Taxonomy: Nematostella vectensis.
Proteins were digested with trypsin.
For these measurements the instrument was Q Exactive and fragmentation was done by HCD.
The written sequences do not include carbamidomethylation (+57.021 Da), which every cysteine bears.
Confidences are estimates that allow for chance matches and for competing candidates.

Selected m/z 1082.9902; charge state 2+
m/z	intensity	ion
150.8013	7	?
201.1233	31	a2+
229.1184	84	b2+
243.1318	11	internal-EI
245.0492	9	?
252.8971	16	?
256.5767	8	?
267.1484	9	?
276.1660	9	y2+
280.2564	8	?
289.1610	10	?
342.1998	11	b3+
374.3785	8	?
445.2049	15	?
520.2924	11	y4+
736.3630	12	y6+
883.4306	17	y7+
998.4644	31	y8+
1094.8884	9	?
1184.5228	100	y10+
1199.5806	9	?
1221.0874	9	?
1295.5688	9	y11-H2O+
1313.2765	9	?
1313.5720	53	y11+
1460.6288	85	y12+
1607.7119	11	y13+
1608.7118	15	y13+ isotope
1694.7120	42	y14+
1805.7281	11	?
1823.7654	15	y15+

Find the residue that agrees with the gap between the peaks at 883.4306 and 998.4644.
Difference 115.0338, in line with aspartate (D) (residue mass 115.0269).

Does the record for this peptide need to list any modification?
Negative.

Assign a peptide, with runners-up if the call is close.
1. VEIESFFEGEDFSEMLTR, probability 99%

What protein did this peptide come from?
Endoplasmic reticulum chaperone BIP (NEMVEDRAFT_v1g216823, A7SSL5), residues 311 to 328.

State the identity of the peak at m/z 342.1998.
That peak, m/z 342.1998, is b3+: the first 3 residues (VEI), charge 1+.